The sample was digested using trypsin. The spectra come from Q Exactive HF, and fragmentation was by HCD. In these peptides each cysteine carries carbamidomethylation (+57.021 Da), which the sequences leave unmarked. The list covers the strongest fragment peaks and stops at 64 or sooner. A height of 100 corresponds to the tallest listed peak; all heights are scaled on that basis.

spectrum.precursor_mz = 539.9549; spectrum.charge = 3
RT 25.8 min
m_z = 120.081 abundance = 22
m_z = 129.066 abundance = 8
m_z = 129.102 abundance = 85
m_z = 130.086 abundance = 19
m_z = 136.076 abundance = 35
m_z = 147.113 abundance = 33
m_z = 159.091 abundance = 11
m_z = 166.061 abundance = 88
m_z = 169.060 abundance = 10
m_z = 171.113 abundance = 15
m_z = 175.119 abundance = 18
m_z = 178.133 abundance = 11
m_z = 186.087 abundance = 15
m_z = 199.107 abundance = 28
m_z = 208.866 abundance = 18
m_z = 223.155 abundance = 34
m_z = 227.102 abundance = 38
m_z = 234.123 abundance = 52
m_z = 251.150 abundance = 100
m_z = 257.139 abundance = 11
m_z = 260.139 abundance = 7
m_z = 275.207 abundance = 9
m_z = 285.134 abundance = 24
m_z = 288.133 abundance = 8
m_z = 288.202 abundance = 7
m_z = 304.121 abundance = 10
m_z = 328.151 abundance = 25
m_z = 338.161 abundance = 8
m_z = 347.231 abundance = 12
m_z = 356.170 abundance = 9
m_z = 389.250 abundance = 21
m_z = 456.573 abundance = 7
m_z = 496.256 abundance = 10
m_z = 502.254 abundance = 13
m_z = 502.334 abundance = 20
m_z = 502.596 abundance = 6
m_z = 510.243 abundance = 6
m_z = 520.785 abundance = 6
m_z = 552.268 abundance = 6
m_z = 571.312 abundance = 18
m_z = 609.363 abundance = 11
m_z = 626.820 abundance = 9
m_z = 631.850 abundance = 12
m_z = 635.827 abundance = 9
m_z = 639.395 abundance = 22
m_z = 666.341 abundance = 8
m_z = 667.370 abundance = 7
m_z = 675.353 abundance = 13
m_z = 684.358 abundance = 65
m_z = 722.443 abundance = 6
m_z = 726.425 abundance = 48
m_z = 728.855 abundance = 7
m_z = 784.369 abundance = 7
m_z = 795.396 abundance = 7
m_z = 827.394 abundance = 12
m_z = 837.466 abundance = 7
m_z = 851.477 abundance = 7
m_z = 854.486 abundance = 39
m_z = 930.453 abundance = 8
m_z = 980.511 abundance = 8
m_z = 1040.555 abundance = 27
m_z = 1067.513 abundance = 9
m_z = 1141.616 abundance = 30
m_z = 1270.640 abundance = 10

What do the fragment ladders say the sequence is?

The precursor m/z of 539.9549 at charge 3+ translates to a neutral mass of 1616.843 Da.

The y ladder begins at 19.018 (water plus a proton) and is read from the C-terminus:
y1 175.119: +156.101 = R
y2 288.202: +113.083 = L/I
y3 389.250: +101.048 = T
y4 502.334: +113.084 = L/I
y5 639.395: +137.061 = H
y6 726.425: +87.030 = S
y7 854.486: +128.061 = Q
y8 1040.555: +186.069 = W
y9 1141.616: +101.061 = T
y10 1270.640: +129.024 = E
From the final y ion to the whole peptide (MH+): 347.21 = a gap that this step does not resolve

Sequence with mass gaps: {347.21}ETWQSHLTLR. Mass does not tell L from I, so L stands for either.

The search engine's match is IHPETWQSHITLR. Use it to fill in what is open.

- IHP: calculated 347.196, observed 347.21
Calculated mass 1616.842 Da; observed 1616.843 Da.

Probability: 99%
Peaks accounted for: b2 251.15, y11(2+) 684.36, y6 726.43, y7 854.49, int. PE 227.10, a2 223.16, y9 1141.62, int. PE-CO 199.11, y8 1040.56, int. PET 328.15, y5 639.40, y3 389.25, y4 502.33, y9(2+) 571.31, y1 175.12, y11-H2O(2+) 675.35, imm(W) 159.09, y10 1270.64, y10(2+) 635.83, y10-H2O(2+) 626.82, int. TW 288.13, y11(3+) 456.57, y7-NH3 837.47, y2 288.20, int. TW-CO 260.14, y8(2+) 520.79